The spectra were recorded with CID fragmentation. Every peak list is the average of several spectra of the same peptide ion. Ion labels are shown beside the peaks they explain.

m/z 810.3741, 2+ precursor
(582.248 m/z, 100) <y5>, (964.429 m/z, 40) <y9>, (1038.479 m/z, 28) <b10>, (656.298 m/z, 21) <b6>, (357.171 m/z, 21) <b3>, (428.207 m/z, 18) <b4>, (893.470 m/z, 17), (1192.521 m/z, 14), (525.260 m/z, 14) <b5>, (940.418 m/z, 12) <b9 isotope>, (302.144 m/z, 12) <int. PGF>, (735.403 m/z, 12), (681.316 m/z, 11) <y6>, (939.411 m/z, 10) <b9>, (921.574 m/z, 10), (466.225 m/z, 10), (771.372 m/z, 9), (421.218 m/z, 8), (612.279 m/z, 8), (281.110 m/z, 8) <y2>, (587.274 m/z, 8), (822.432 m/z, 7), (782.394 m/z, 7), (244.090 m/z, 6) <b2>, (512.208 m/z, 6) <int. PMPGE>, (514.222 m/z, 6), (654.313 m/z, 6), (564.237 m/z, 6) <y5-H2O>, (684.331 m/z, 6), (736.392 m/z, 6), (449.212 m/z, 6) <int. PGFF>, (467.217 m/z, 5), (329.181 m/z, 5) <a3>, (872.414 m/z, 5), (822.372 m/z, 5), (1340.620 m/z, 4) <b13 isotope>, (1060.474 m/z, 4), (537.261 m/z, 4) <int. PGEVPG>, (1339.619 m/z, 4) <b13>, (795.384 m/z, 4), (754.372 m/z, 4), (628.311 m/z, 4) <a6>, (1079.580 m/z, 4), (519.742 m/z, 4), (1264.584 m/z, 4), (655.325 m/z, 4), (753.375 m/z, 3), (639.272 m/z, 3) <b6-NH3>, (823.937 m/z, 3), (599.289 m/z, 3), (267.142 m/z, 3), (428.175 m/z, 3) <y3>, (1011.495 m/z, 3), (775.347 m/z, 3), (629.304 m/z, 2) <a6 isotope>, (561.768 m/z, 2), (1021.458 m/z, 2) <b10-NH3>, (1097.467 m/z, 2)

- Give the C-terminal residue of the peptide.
  Aspartate, i.e. D.

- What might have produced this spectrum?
  NELAPMPGEVPGFFD (very high)